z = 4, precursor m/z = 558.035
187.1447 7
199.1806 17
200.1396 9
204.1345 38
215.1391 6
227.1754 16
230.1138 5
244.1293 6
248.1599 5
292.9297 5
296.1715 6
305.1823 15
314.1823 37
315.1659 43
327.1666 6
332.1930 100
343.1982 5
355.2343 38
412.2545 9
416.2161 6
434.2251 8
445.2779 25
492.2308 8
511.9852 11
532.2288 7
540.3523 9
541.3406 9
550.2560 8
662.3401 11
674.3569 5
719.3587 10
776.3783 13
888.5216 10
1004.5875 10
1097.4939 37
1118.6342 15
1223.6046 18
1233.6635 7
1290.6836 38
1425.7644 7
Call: KDVLIVHAAGNDGYNIDE[Carbamidomethyl]TK, probability 35%; alternatively KDVLIVHAAGNDGYNIDETK[Carbamidomethyl], probability 30%
Localization is not certain.
Neutral mass: 2228.111 Da
Identified fragments for the leading candidate:
y2: 248.1599
y3: 434.2251
y5: 662.3401
y6: 776.3783
b2: 244.1293
b3: 343.1982
b10: 1004.5875
b11: 1118.6342
b12: 1233.6635
b13: 1290.6836
y3-H2O: 416.2161
y4-NH3: 532.2288

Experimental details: Sample: Flavobacterium johnsoniae. Experimental condition: strain: CJ1827 (streptomycin-resistant derivative of ATCC 17061); material: cell lysate; medium: Casitone Yeast Extract (CYE); extract: anti-GFP co-immunoprecipitation after DSSO cross-linking. Proteolysis was carried out with trypsin. These spectra were measured on Q Exactive Plus. Where isotope peaks gave a fragment's charge, it was converted to its singly charged m/z.